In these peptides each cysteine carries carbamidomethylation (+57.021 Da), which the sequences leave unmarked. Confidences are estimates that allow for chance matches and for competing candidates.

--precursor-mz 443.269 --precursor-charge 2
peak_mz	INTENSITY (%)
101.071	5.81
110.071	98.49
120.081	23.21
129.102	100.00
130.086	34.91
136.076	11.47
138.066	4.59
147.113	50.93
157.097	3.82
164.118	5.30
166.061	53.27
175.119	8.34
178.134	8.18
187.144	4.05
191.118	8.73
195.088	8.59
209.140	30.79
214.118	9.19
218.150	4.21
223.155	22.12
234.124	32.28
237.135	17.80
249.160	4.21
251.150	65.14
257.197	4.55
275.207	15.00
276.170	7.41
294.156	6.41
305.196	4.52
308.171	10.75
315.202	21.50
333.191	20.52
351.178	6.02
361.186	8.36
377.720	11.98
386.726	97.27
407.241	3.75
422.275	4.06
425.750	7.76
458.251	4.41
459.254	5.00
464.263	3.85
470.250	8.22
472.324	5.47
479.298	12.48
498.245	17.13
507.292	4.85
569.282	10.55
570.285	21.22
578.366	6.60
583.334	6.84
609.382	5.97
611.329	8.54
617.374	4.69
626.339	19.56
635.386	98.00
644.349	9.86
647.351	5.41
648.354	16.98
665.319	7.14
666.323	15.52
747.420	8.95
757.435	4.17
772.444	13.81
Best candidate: IHGVGFKK
Estimated probability: 0.99
Modified residues: none | Elemental formula: C42H68N12O9 | Monoisotopic mass: 884.5232 Da | Explained intensity: 64% | Bonds covered: 7 of 7 | Precursor neutral mass: 884.523 Da | Residues whose order the peaks leave open: none
Peaks accounted for: 110.071 imm. H; 120.081 imm. F; 129.102 y1-H2O; 130.086 y1-NH3; 147.113 y1; 157.097 internal-GV; 195.088 internal-HG; 214.118 internal-GVG; 223.155 a2; 251.150 b2; 257.197 y2-H2O; 275.207 y2; 276.170 internal-FK; 294.156 internal-HGV; 308.171 b3; 333.191 internal-GFK; 351.178 internal-HGVG; 361.186 internal-GVGF; 386.726 y7++; 407.241 b4; 422.275 y3; 464.263 b5; 479.298 y4; 578.366 y5; 583.334 a6; 611.329 b6; 635.386 y6; 772.444 y7

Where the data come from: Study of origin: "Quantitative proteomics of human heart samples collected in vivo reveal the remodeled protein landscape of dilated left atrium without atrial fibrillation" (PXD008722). The biological source of the sample is Homo sapiens. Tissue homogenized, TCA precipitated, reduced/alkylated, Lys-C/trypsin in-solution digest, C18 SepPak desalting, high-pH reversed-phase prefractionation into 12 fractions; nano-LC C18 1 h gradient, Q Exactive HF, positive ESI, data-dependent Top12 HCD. The sample: material: right atrium biopsy; clinical group: mitral valve regurgitation; fraction: 9. Proteolysis: trypsin. The method of fragmentation was HCD.